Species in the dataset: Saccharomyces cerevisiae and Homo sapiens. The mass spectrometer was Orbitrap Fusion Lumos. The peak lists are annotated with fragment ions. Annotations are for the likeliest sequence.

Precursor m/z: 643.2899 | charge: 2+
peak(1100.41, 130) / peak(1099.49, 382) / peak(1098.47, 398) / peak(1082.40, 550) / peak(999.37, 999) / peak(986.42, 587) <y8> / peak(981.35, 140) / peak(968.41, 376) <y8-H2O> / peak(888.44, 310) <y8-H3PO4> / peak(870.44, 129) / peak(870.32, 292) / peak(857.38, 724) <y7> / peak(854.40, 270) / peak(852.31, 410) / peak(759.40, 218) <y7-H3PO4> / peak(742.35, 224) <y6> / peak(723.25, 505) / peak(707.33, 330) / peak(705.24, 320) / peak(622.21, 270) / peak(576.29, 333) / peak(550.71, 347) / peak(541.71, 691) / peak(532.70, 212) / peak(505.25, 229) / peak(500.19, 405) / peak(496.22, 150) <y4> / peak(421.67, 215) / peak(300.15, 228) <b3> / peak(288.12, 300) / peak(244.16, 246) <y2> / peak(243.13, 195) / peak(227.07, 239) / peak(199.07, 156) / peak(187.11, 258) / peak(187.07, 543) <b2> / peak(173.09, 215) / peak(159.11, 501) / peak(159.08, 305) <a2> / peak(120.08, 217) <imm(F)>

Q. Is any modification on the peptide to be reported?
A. Yes, it is modified: phosphorylation on T9.

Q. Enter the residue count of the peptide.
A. It has 11 residues.

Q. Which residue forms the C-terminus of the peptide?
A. Lysine, K.

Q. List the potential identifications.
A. DALEDVFAT[Phospho]PK - 0.99